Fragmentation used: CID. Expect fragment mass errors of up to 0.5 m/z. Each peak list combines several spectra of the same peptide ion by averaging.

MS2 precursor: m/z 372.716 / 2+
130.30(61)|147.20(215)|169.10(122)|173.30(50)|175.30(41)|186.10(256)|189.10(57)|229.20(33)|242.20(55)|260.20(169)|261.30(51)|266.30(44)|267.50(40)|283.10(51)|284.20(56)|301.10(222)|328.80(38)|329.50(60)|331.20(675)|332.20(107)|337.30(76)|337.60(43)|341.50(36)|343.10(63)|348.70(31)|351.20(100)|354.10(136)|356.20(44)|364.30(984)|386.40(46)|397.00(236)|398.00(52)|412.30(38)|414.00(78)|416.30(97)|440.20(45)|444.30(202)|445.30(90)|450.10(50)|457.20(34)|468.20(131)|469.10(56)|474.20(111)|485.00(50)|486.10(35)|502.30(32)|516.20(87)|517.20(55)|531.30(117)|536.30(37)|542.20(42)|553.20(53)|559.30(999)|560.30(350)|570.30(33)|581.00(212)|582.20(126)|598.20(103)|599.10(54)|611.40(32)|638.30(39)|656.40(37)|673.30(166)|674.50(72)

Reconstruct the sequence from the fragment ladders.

Precursor m/z 372.716, charge 2+, neutral mass 743.417 Da.

Series: y; read from: C-terminus; start: water plus a proton (19.018):
y1 147.20: +128.18 = K/Q
y2 260.20: +113.00 = L/I
y3 331.20: +71.00 = A
y4 444.30: +113.10 = L/I
y5 559.30: +115.00 = D
y6 673.30: +114.00 = N
The last y ion falls 71.12 short of MH+, which corresponds to A

b series read N-terminus first; origin at a proton (1.007):
b2 186.10: +185.09 = a gap (could be A + N, or G + K/Q, in either order)
b3 301.10: +115.00 = D
b 598.20: +297.10 = residues left unassigned
What is left from the last b ion to MH+ less water: 128.21 = K/Q

Match = ANDIALK, mass (calc.) = 743.418 Da. Caveat: nothing in these steps tells L from I or K from Q.

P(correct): 99%
Ions assigned: y1 147.20 | b2-NH3 169.10 | b2 186.10 | y2-H2O 242.20 | y2 260.20 | b3-H2O 283.10 | b3 301.10 | y3 331.20 | y4 444.30 | a5 457.20 | b5-NH3 468.20 | b5-NH3 13C 469.10 | y5 559.30 | y5 13C 560.30 | a6 570.30 | b6 598.20 | b6 13C 599.10 | y6 673.30